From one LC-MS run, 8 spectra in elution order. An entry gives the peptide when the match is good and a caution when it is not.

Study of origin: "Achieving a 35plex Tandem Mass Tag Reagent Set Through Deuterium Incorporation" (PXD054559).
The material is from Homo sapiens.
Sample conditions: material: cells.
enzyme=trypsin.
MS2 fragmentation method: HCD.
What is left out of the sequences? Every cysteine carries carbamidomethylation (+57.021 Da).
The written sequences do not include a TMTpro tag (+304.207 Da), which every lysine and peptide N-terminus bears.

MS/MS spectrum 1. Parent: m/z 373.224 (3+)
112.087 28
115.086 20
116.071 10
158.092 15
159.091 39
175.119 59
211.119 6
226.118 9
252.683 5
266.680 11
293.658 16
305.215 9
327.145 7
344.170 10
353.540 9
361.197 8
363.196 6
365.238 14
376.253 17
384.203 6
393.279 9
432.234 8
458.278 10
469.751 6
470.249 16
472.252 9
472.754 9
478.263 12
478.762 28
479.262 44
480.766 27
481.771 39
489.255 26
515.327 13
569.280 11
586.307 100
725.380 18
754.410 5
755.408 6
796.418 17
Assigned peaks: {"586.307": "y5", "175.119": "y1", "159.091": "immonium W", "112.087": "immonium R-NH3", "489.255": "y4", "725.380": "y6-NH3", "376.253": "b1", "293.658": "y5++", "158.092": "y1-NH3", "515.327": "b2-NH3", "266.680": "b2++", "569.280": "y5-NH3", "344.170": "y2-NH3", "226.118": "PGA internal", "305.215": "whole tag", "361.197": "y2", "432.234": "y3", "363.196": "y6-NH3++"}
Ranking:
#1 ARPGAWR (very strong, 99%)
Mods: only the fixed ones
Formula: C44[13C]7H81N15[15N]2O11
Backbone bonds with an ion: 6 of 6
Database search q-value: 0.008
Source protein: Large ribosomal subunit protein uL29m (MRPL47, Q9HD33)
Position in protein: 163-169
Neutral mass: 1116.650 Da

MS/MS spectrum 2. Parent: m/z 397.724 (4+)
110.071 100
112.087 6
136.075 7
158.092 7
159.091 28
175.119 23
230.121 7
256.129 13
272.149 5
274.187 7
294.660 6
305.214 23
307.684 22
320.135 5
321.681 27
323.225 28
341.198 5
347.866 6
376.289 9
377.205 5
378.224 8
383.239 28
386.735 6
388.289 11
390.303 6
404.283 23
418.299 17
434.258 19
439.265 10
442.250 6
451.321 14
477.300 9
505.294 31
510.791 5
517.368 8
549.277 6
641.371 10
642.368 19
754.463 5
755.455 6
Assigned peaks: {"159.091": "immonium W", "321.681": "y6++", "305.214": "whole tag", "404.283": "b1", "175.119": "y1", "642.368": "y6", "376.289": "a1", "158.092": "y1-NH3", "442.250": "y8++", "112.087": "immonium R-NH3", "377.205": "y7-NH3++"}
Ranking:
#1 VWDLQAALDPR (weak, 45%)
#2 ESAAPEALSPRR (very weak, 10%)
Neutral mass: 1586.867 Da

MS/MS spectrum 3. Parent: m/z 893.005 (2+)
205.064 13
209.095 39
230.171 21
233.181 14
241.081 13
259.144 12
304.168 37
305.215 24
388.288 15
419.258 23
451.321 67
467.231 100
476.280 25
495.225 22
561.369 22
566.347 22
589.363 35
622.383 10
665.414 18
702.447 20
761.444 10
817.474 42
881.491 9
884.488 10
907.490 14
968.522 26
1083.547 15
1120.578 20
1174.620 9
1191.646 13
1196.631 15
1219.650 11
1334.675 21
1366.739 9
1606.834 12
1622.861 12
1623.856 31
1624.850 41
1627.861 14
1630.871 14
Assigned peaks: {"451.321": "y1", "817.474": "b5", "589.363": "b3", "968.522": "y6", "476.280": "b2", "305.215": "whole tag", "419.258": "b1", "561.369": "a3", "566.347": "y2", "1334.675": "b10", "1120.578": "b8", "702.447": "b4", "665.414": "y3", "1083.547": "y7", "1196.631": "y8", "1191.646": "a9", "1219.650": "b9", "884.488": "precursor-NH3++", "1366.739": "y10", "881.491": "y5"}
Ranking:
#1 NGILDSSEVDK (strong, 90%)
Mods: only the fixed ones
Formula: C64[13C]14H131N15[15N]4O27
Backbone bonds with an ion: 9 of 10
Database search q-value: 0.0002
Source protein: Diacylglycerol kinase alpha (DGKA, P23743)
Position in protein: 127-137
Neutral mass: 1783.995 Da

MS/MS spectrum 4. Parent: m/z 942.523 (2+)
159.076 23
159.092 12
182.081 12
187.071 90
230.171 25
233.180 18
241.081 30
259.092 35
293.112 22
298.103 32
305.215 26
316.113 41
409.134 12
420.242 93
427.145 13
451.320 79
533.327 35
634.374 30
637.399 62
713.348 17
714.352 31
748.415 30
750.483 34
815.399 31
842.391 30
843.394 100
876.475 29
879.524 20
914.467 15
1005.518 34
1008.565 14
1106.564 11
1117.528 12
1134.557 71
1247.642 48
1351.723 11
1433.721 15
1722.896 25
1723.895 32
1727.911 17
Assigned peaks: {"420.242": "b1", "451.320": "y1", "1134.557": "b7", "637.399": "y2", "1247.642": "b8", "259.092": "EE internal", "533.327": "b2", "1005.518": "b6", "750.483": "y3", "241.081": "EE-H2O internal", "634.374": "b3", "748.415": "b4", "876.475": "b5", "305.215": "whole tag", "879.524": "y4", "1433.721": "b9", "1008.565": "y5", "159.092": "immonium W", "1117.528": "b7-NH3", "1106.564": "a7", "1351.723": "y8"}
Ranking:
#1 DITNQEELWK (weak, 50%)
#2 DITNQEEIWK (weak, 50%)
Neutral mass: 1883.031 Da

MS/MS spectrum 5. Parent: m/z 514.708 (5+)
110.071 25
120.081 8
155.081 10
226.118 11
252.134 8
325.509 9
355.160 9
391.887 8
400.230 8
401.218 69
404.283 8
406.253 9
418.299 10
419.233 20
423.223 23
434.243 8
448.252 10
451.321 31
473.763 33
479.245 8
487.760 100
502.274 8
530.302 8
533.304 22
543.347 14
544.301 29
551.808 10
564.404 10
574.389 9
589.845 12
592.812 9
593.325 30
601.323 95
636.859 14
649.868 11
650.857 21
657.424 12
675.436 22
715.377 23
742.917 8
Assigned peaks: {"473.763": "b6++", "451.321": "y1", "593.325": "b9-H2O++", "110.071": "immonium H", "423.223": "PPLD internal", "543.347": "y7++", "649.868": "b10-H2O++", "551.808": "b8++", "564.404": "y2", "404.283": "b1", "742.917": "b12++", "502.274": "b7++"}
Ranking:
#1 VPGHHNGVTIPAPPLDVLK (strong, 90%)
Mods: only the fixed ones
Formula: C106[13C]14H195N27[15N]4O30
Backbone bonds with an ion: 7 of 18
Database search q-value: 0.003
Source protein: Bromodomain-containing protein 1 (BRD1, O95696)
Position in protein: 955-973
Neutral mass: 2568.504 Da

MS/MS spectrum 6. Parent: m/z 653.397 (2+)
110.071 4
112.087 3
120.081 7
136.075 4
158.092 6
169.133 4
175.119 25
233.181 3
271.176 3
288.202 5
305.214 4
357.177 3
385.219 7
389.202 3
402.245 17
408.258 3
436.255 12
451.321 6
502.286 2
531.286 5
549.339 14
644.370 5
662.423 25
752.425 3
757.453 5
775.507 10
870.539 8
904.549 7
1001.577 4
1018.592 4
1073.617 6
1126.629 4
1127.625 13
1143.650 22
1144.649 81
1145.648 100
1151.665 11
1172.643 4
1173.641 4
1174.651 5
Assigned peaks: {"175.119": "y1", "662.423": "b3", "402.245": "y3", "549.339": "b2", "436.255": "b1", "775.507": "b4", "870.539": "y7", "904.549": "b5", "385.219": "y3-NH3", "158.092": "y1-NH3", "757.453": "y6", "288.202": "y2", "531.286": "y4", "644.370": "y5", "1018.592": "b6", "305.214": "whole tag", "357.177": "IEN internal", "271.176": "y2-NH3", "112.087": "immonium R-NH3", "408.258": "a1"}
Ranking:
#1 MLLIENLR (very strong, 99%)
Mods: only the fixed ones
Formula: C52[13C]7H105N13[15N]2O15S
Backbone bonds with an ion: 7 of 7
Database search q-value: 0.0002
Source protein: Integrin beta-4 (ITGB4, P16144)
Position in protein: 1282-1289
Neutral mass: 1304.779 Da

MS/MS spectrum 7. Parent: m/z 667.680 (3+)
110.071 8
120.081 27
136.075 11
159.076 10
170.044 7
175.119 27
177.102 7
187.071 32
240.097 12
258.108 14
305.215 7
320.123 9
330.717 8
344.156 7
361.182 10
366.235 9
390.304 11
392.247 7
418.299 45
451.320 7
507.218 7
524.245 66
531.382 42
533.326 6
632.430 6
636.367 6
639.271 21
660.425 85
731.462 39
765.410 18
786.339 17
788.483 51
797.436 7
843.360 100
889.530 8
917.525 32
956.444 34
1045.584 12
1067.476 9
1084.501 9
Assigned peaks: {"843.360": "y7", "660.425": "b3", "524.245": "y4", "788.483": "b5", "418.299": "b1", "531.382": "b2", "731.462": "b4", "956.444": "y8", "917.525": "b6", "187.071": "GE internal", "175.119": "y1", "120.081": "immonium F", "639.271": "y5", "786.339": "y6", "258.108": "EQ internal", "1045.584": "b7", "240.097": "EQ-H2O internal", "390.304": "a1", "136.075": "immonium Y", "159.076": "GE-CO internal", "361.182": "y3", "320.123": "GFD internal", "1067.476": "y9-NH3", "1084.501": "y9", "889.530": "a6", "305.215": "whole tag", "344.156": "y3-NH3", "507.218": "y4-NH3", "632.430": "a3"}
Ranking:
#1 LIEAGEQLGFDYGER (very strong, 99%)
Mods: only the fixed ones
Formula: C83[13C]7H138N20[15N]2O29
Backbone bonds with an ion: 13 of 14
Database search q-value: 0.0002
Source protein: Histone-lysine N-methyltransferase EHMT1 (EHMT1, Q9H9B1)
Position in protein: 1231-1245
Neutral mass: 2000.018 Da

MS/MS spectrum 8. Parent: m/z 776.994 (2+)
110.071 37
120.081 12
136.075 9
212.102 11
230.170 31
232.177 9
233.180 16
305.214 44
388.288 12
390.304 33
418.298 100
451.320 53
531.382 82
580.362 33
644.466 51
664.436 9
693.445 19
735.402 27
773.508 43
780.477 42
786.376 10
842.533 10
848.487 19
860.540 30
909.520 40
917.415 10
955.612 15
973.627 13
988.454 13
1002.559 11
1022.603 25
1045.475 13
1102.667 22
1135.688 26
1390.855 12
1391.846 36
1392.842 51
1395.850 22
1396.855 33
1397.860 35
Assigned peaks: {"418.298": "b1", "531.382": "b2", "451.320": "y1", "644.466": "b3", "305.214": "whole tag", "773.508": "b4", "780.477": "y4", "909.520": "y5", "580.362": "y2", "390.304": "a1", "860.540": "b5", "1135.688": "y7", "1022.603": "y6", "1102.667": "b7", "693.445": "y3", "955.612": "b6-H2O", "973.627": "b6", "842.533": "b5-H2O"}
Ranking:
#1 LLIESLEK (very strong, 99%)
Mods: only the fixed ones
Formula: C59[13C]14H127N11[15N]4O20
Backbone bonds with an ion: 7 of 7
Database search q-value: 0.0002
Source protein: TBC1 domain family member 15 (TBC1D15, Q8TC07)
Position in protein: 172-179
Neutral mass: 1551.973 Da